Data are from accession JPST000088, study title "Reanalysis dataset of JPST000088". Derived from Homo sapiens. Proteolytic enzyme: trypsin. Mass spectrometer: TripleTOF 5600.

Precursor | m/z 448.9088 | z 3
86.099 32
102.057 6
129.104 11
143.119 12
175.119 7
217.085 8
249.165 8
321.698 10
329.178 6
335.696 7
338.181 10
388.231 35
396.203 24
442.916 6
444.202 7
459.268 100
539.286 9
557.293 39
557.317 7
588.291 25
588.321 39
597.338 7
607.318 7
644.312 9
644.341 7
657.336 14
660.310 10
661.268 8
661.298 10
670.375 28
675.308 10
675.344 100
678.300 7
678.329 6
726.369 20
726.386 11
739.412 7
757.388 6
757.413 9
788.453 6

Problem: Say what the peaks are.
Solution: 86.099 imm L/I | 102.057 imm E | 175.119 y1 | 335.696 b6++ | 338.181 y6++ | 388.231 y3 | 459.268 y4 | 539.286 b5-H2O | 557.293 b5 | 588.321 y5 | 607.318 y11-H2O++ | 657.336 y6-H2O | 670.375 b6 | 675.344 y6 | 739.412 b7-H2O | 757.413 b7

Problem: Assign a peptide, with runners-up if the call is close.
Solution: IKGEELSEANVR (0.99)

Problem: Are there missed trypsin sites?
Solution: Yes, 1; the enzyme did not cut after K2.

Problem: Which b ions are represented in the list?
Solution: b5, b6 and b7.

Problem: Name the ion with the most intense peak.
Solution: mz=459.268; ion=y4; description=the last 4 residues (ANVR), charge 1+

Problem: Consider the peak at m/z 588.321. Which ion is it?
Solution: m/z 588.321 is assigned as y5, that is, the last 5 residues (EANVR), charge 1+.